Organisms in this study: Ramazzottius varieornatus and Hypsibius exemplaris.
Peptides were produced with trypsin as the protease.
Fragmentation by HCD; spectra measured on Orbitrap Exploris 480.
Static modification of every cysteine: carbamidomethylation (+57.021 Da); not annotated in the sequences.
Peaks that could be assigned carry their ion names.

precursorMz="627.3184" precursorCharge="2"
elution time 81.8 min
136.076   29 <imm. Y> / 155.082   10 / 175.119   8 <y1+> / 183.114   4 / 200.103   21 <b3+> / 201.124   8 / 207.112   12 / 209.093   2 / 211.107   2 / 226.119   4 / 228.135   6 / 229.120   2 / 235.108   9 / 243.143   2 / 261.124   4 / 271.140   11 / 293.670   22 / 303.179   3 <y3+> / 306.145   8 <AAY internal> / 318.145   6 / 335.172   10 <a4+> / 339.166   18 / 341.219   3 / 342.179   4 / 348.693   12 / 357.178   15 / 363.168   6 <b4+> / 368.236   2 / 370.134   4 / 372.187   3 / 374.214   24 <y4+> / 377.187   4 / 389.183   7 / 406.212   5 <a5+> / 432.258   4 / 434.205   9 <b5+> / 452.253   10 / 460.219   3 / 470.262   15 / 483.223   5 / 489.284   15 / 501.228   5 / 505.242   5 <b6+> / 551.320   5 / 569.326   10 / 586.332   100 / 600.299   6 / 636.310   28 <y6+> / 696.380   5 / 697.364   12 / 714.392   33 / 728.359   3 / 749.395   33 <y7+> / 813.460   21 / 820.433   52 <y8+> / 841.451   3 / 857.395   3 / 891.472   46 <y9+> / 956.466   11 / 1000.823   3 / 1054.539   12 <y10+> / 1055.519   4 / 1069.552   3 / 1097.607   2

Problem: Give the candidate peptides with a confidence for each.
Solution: GAAYAAIFDAGAR
Confidence: 99%

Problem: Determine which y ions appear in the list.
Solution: y1, y3, y4, y6, y7, y8, y9 and y10.

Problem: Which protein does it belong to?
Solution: Uncharacterized protein (BV898_12171, A0A1W0WEL1, Hypsibius exemplaris), residues 136 to 148.